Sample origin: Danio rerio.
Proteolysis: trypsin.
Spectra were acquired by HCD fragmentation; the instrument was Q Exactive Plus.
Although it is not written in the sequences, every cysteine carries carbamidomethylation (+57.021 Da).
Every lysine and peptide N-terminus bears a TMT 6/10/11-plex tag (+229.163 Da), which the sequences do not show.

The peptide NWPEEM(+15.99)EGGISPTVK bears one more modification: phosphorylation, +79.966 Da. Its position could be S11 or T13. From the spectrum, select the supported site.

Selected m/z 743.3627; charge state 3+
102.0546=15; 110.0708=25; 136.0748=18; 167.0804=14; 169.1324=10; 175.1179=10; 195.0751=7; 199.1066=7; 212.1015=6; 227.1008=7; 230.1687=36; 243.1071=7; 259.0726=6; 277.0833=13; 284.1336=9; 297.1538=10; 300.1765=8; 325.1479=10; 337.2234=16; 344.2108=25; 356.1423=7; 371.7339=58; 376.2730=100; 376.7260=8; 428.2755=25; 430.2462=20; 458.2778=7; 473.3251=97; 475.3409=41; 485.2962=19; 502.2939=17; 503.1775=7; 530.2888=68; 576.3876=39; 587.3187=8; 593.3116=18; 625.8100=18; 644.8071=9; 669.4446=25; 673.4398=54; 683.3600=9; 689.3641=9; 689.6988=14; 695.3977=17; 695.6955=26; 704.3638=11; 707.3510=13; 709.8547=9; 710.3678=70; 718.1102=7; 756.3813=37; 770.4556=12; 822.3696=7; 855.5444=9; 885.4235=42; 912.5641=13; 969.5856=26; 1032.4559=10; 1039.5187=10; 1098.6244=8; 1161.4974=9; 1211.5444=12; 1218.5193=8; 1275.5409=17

Ion evidence (y4(2+) at 337.2234, y3 at 576.3876 and y4 at 673.4398) fits S11, not T13. The site of modification is S11; the peptide is NWPEEM(+15.99)EGGIS(+79.97)PTVK.

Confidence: 99%
Marked peaks:
ion	m/z
y1 +K	376.2730
y2 +V	475.3409
y3 +T	576.3876
y4 +P	673.4398
y4(2+)	337.2234
b1 +N	344.2108
b2 +W	530.2888
b4 +PE	756.3813
b5 +E	885.4235
b6 +M(+15.99)	1032.4559
b7 +E	1161.4974
b8 +G	1218.5193
b9 +G	1275.5409
y5-H3PO4(2+)	371.7339
y6-H3PO4	855.5444
y6-H3PO4(2+)	428.2755
y7-H3PO4	912.5641
y8-H3PO4	969.5856
y8-H3PO4(2+)	485.2962
y9-H3PO4	1098.6244
b9-CH4SO	1211.5444
a2	502.2939
int PT	199.1066
int PE	227.1008
int EM(+15.99)-H2O	259.0726
int EM(+15.99)	277.0833
int PEE	356.1423
int PEEM(+15.99)	503.1775
E immonium	102.0546
intact tag	230.1687